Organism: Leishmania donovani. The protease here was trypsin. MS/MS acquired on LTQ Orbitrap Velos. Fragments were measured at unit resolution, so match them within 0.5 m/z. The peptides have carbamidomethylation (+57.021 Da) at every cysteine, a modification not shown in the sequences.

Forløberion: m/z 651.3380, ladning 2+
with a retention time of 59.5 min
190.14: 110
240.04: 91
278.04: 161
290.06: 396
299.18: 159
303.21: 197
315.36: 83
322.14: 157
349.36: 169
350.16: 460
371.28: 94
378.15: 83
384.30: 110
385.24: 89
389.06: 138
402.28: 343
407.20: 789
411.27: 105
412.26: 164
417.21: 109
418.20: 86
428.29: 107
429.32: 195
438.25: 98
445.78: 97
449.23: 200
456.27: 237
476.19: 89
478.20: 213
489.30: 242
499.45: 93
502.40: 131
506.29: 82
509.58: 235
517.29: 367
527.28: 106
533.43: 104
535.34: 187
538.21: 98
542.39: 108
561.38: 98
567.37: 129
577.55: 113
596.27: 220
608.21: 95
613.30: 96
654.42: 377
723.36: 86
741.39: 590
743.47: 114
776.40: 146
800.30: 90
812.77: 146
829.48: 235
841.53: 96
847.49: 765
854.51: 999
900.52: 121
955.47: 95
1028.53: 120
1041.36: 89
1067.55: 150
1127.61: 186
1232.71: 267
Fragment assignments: 402.28 (y3), 517.29 (y4), 654.42 (y5), 741.39 (y6), 371.28 (y6++), 854.51 (y7), 1067.55 (y10), 561.38 (b6), 900.52 (b9), 1028.53 (b10), 1127.61 (b11), 384.30 (y3-H2O), 723.36 (y6-H2O)
Sequence: AYGGVLSHDQVR - confident
Elemental formula: C56H88N18O18 | Calculated monoisotopic mass: 1300.6524 Da | Matched intensity: 29% | Bonds covered: 8 of 11 | Observed mass: 1300.661 Da | Order taken from the database: A1-Y2, G3-V5